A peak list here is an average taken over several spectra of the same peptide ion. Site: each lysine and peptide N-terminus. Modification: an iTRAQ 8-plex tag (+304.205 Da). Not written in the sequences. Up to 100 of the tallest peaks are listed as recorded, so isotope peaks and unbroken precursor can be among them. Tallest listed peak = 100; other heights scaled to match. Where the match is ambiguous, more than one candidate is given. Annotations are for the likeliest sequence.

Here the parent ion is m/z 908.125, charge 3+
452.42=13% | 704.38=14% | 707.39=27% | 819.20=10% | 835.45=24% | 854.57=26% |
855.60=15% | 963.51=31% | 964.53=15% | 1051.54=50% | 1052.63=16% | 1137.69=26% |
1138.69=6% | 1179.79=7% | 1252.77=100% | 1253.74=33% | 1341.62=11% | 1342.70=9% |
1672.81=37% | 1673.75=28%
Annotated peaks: 704.38 b4, 707.39 y4, 835.45 b5, 854.57 y5, 855.60 y5 isotope, 963.51 b6, 964.53 b6 isotope, 1137.69 b8, 1138.69 b8 isotope, 1179.79 y8, 1341.62 b10, 1342.70 b10 isotope, 1672.81 y13 or b13
Assignment: AQEAMQSSGFDSEPVFNAAK, probability 90%
Cleavages seen: 8 of 19 | From protein: Calcium sensing receptor, chloroplastic (CAS, Q9FN48) | Location: 135-154 | Species: Arabidopsis thaliana | Residues whose order the peaks leave open: A1-A4, G9-F10, D11-S12, E13-V15, N17-K20

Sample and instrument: organism=Arabidopsis thaliana. Method used for fragmentation: CID. Fragment m/z values are accurate only to about 0.5.